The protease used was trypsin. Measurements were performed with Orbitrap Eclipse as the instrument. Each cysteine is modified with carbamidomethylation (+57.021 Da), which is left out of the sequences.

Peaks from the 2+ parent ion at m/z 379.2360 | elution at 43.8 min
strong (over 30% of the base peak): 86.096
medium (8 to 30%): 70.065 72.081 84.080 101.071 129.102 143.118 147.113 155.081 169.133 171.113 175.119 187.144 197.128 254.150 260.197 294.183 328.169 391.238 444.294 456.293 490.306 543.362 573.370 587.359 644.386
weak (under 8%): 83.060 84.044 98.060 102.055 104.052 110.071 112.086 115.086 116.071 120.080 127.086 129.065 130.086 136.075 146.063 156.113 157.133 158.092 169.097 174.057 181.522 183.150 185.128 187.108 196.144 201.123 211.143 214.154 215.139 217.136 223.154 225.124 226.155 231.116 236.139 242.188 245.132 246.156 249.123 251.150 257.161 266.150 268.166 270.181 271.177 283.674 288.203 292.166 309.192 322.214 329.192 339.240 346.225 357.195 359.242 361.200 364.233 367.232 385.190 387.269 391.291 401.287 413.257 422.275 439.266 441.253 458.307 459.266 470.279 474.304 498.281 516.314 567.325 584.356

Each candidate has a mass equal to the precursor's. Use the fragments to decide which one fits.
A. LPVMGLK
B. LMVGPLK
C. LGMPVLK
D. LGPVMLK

D - LGPVMLK.

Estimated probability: 0.99
Fragment assignments:
m/z 70.065: P immonium
m/z 72.081: V immonium
m/z 84.080: K-NH3 immonium
m/z 86.096: L/I immonium
m/z 104.052: M immonium
m/z 127.086: internal GP-CO
m/z 129.102: y1-H2O
m/z 130.086: y1-NH3
m/z 143.118: a2
m/z 147.113: y1
m/z 155.081: internal GP
m/z 169.133: internal PV-CO
m/z 171.113: b2
m/z 197.128: internal PV
m/z 217.136: internal ML-CO
m/z 231.116: internal VM
m/z 242.188: y2-H2O
m/z 245.132: internal ML
m/z 254.150: internal GPV
m/z 260.197: y2
m/z 268.166: b3
m/z 294.183: y5^2
m/z 328.169: internal PVM
m/z 339.240: a4
m/z 367.232: b4
m/z 385.190: internal GPVM
m/z 391.238: y3
m/z 441.253: internal PVML
m/z 490.306: y4
m/z 587.359: y5
m/z 644.386: y6